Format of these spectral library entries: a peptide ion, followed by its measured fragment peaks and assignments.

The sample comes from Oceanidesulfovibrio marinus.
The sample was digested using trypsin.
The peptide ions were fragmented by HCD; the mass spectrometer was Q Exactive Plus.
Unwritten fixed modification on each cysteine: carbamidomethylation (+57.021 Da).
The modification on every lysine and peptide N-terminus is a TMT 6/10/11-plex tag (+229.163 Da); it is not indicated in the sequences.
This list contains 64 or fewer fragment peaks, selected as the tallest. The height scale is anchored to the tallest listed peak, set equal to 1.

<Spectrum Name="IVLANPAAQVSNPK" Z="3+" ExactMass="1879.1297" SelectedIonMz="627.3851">
<mz>101.07 110.07 120.08 136.08 141.10 145.10 159.09 165.05 169.10 173.09 182.08 183.15 186.09 199.11 200.10 200.14 211.14 220.51 227.10 230.17 233.13 237.17 240.13 248.18 253.12 277.16 294.18 343.25 368.19 370.75 376.27 419.27 439.28 442.32 446.28 454.79 473.33 490.31 515.84 520.83 529.33 529.83 555.41 587.37 595.84 600.98 606.98 610.37 619.36 645.89 659.89 674.40 740.49 750.96 764.96 773.47 806.48 828.43 901.53 908.58 972.57 979.61 991.53 1098.66</mz>
<int>0.08 0.10 0.17 0.37 0.06 0.07 0.12 0.06 0.11 0.10 0.21 0.10 0.05 0.13 0.10 0.05 0.05 0.10 0.18 0.32 0.07 0.07 0.11 0.17 0.07 0.07 0.13 0.07 0.12 0.11 0.30 0.41 0.06 0.08 0.06 0.27 0.84 0.11 0.06 0.05 0.06 0.43 0.13 0.13 0.11 0.05 0.14 0.18 0.06 0.19 0.51 0.50 1.00 0.09 0.11 0.16 0.07 0.13 0.07 0.09 0.06 0.11 0.05 0.05</int>
<ion>"immonium Q" "" "" "" "" "" "" "" "" "" "" "" "" "" "" "" "" "" "" "cleaved tag" "" "y2 2+" "internal PAA" "" "" "" "" "b1" "internal PAAQ" "" "y1" "" "" "b2" "" "" "y2" "" "" "" "" "" "b3" "y3" "" "" "" "" "" "" "" "y4" "b5" "" "" "y5" "" "" "y6" "b7" "y7" "b8" "" ""</ion>
</Spectrum>
Estimated probability: 99%

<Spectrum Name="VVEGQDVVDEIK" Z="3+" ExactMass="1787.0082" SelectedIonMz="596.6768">
<mz>110.07 120.08 136.08 143.12 144.08 171.11 175.12 183.11 187.11 197.13 215.10 228.13 230.17 233.16 235.11 242.15 245.08 248.18 261.16 263.10 286.14 313.22 341.22 343.16 344.13 345.14 355.07 356.07 357.07 357.18 362.17 376.28 410.24 428.31 429.23 433.21 438.23 456.24 463.31 464.27 473.33 476.32 477.32 489.36 490.23 504.24 557.35 568.33 574.95 576.39 590.41 593.31 603.31 617.33 618.40 700.41 733.43 737.48 776.46 832.50 852.50 857.46 951.57 956.53</mz>
<int>0.08 0.24 0.07 0.10 0.04 0.30 0.06 0.06 0.04 0.09 0.07 0.06 0.20 0.04 0.04 0.62 0.05 0.06 0.04 0.06 0.08 0.25 0.08 0.09 0.04 0.06 0.06 0.07 0.10 0.07 0.05 0.67 0.04 0.06 0.04 0.05 0.07 0.08 0.10 0.05 0.04 0.04 1.00 0.13 0.04 0.09 0.08 0.07 0.04 0.11 0.53 0.08 0.06 0.04 0.08 0.04 0.13 0.35 0.04 0.05 0.51 0.21 0.06 0.06</int>
<ion>"" "" "" "" "" "" "" "" "" "" "" "" "cleaved tag" "" "" "" "" "" "" "" "" "" "" "" "" "" "" "" "" "" "" "y1" "" "b2" "" "" "" "" "" "" "" "" "" "y2" "" "" "b3" "" "" "" "" "" "" "" "y3" "" "y4" "" "" "y5" "" "b6" "" "b7"</ion>
</Spectrum>
Estimated probability: 99%